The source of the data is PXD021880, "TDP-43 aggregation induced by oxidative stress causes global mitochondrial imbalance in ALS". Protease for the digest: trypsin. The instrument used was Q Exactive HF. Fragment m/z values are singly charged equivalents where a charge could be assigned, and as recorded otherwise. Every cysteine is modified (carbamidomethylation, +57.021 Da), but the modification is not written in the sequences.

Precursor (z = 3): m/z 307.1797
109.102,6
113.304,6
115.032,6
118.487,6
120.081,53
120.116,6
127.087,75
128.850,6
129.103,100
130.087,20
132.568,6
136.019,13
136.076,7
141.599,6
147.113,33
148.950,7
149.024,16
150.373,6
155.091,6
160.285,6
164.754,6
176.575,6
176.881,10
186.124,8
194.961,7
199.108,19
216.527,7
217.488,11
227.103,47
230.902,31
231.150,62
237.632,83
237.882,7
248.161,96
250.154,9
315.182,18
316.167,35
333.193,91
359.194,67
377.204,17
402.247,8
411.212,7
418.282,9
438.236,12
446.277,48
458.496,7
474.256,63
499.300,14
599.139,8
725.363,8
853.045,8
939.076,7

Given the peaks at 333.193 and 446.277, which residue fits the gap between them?
The residue mass of leucine or isoleucine (L/I) is 113.084, which matches the gap of 113.084.

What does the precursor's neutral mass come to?
With 1.00728 as the proton mass, (m/z − 1.00728) × 3 = 918.517 Da.

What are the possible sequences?
#1 KGFLPETK [99%]

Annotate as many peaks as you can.
129.103 -> y1-H2O+, 248.161 -> y2+, 333.193 -> b3+, 237.632 -> y4++, 359.194 -> y3-H2O+, 474.256 -> y4+, 120.081 -> imm. F, 446.277 -> b4+, 227.103 -> internal-PE, 316.167 -> b3-NH3+, 147.113 -> y1+, 130.087 -> y1-NH3+, 199.108 -> internal-PE-CO, 315.182 -> b3-H2O+, 377.204 -> y3+, 418.282 -> a4+, 186.124 -> b2+

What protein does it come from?
Myb-binding protein 1A (Mybbp1a, Q7TPV4), residues 1173 to 1180.

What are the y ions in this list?
y1, y2, y3 and y4.